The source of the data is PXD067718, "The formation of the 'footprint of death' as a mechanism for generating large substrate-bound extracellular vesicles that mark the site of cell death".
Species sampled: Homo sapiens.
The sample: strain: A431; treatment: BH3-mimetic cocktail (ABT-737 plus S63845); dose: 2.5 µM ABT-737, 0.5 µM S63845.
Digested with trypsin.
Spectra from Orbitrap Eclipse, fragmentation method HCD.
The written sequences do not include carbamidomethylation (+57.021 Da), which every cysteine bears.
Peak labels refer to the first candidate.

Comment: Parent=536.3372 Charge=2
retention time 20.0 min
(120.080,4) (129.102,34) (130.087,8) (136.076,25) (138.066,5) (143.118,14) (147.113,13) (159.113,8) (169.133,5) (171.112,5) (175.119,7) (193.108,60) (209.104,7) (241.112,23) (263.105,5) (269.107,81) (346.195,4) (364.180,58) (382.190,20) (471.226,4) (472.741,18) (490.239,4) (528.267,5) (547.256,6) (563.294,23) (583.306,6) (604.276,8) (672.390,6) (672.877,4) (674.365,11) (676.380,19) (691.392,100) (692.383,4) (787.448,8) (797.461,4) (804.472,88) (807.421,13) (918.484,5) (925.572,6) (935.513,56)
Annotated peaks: 147.113 y1, 797.461 b7, 925.572 b8, 129.102 y1-H2O, 130.087 y1-NH3, 159.113 a2, 120.080 imm. F
Sequence: SVIRPPFKK
Match probability: 0.90
Modifications: none; Molecular formula: C51H86N14O11; Calculated monoisotopic mass: 1070.6600 Da; Bonds covered: 2 of 8; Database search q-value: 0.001; Taxon: Homo sapiens; Observed mass: 1070.660 Da